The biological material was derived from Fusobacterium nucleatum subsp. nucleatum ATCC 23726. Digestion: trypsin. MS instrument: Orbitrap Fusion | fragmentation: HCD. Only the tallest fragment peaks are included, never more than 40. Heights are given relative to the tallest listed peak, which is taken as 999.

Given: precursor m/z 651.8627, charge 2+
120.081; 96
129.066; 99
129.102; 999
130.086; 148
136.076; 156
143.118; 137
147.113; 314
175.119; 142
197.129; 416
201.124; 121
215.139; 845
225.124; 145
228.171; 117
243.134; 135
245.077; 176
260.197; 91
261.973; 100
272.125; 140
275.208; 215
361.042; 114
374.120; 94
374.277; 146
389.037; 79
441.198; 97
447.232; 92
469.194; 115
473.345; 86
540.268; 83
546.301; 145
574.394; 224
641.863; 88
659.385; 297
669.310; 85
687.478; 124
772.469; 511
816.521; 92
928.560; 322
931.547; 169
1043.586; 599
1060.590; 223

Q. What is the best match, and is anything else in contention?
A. MKDGVILVNTGR 98%

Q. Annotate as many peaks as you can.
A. 175.119 is y1+ | 272.125 is internal-DGV | 447.232 is y4+ | 546.301 is y5+ | 659.385 is y6+ | 772.469 is y7+ | 928.560 is y9+ | 1043.586 is y10+
Probable co-eluting peptide: EIEDEITVVKK (2+, m/z 651.86): 147.113 is y1+ | 243.134 is b2+ | 275.208 is y2+ | 374.277 is y3+ | 473.345 is y4+ | 574.394 is y5+ | 687.478 is y6+ | 816.521 is y7+ | 931.547 is y8+ | 1060.590 is y9+